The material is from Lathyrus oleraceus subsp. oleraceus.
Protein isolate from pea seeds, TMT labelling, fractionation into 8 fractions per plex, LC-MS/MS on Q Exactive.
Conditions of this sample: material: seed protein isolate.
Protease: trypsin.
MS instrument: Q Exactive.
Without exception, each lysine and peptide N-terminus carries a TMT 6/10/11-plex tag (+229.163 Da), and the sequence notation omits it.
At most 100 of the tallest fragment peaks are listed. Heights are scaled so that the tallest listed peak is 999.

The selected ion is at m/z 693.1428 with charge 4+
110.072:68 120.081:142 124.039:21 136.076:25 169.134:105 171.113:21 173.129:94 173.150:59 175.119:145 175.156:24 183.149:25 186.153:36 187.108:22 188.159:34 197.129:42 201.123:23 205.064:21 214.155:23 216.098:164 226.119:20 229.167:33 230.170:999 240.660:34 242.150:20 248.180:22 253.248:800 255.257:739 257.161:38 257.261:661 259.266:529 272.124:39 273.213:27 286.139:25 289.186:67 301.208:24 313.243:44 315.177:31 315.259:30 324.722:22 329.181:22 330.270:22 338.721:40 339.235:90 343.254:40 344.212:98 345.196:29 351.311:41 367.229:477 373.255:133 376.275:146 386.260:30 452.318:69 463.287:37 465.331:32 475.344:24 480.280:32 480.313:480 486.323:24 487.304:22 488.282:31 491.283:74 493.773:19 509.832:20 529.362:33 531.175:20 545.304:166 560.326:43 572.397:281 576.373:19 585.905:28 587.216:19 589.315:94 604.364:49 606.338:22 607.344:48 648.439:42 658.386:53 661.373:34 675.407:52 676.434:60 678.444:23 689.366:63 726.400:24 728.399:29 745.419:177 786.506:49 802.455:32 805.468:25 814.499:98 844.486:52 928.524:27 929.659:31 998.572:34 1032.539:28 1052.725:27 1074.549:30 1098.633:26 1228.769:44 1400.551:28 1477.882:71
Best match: HIPVISDKEM(ox)LGMVSIGDVVR
ID confidence: 85%
Close rivals: HIPVISDKEMLGM(ox)VSIGDVVR (15%)
The fragments leave the site open.
Modified residues: oxidation on M10 | Elemental formula: C116[13C]8H211N29[15N]2O35S2 | Precursor mass error: +3.1 ppm | Intensity explained: 38% | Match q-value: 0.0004 | Protein: CBS domain-containing protein cbsx3 (KIW84_021576, A0A9D5B9J6) | Protein positions: 164-184
Marked peaks for the first candidate: Imm-H at 110.072; y1+ at 175.119; intact tag at 230.170; b2++ at 240.660; y2-NH3+ at 257.161; GDV internal at 272.124; IGD internal at 286.139; b3++ at 289.186; b4++ at 338.721; a1+ at 339.235; b1+ at 367.229; y3+ at 373.255; b5-H2O++ at 386.260; a2+ at 452.318; b2+ at 480.313; y4+ at 488.282; y5+ at 545.304; SDK internal at 560.326; a4+ at 648.439; y6+ at 658.386; b4+ at 676.434; SDKE internal at 689.366; y7-NH3+ at 728.399; y7+ at 745.419; y8+ at 844.486; b9+ at 1477.882